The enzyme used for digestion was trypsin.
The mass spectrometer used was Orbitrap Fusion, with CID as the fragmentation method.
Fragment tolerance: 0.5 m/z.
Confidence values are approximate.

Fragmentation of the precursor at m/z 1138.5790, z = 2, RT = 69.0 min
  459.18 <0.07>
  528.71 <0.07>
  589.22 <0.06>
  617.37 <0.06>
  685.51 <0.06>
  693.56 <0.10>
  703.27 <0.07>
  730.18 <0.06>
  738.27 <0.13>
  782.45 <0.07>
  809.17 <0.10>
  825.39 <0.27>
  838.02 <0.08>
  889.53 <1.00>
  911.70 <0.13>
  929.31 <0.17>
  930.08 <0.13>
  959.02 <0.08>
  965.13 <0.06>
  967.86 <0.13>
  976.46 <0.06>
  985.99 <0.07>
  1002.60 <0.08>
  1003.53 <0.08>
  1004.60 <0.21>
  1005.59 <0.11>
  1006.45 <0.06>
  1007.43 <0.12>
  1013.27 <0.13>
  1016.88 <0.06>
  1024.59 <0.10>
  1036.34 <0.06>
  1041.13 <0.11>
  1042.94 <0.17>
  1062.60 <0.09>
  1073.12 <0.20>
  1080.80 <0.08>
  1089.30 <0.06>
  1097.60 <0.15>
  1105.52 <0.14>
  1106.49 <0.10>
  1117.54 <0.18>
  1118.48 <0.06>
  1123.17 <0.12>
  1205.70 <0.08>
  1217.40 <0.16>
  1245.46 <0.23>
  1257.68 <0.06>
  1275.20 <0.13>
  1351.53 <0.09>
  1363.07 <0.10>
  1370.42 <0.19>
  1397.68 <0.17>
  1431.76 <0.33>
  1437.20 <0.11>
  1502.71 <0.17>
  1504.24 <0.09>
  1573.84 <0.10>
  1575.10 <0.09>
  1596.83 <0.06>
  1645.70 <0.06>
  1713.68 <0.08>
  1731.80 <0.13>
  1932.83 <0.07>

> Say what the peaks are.
  693.56 y5
  889.53 y7
  1002.60 y8
  1117.54 y9
  1245.46 y10
  1431.76 y11
  1502.71 y12
  1573.84 y13
  838.02 y14++
  1731.80 y15
  967.86 y17++
  1016.88 y18++
  1089.30 y20++
  703.27 b8
  1713.68 y15-H2O
  685.51 b8-H2O
  1257.68 b13-NH3
  1003.53 a11
  1118.48 y9 iso1

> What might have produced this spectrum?
VGSVTTGTAAWQDLPVEM[Oxidation]IER (confident)

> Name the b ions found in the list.
b8.

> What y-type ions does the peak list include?
y5, y7, y8, y9, y10, y11, y12, y13, y14, y15, y17, y18 and y20.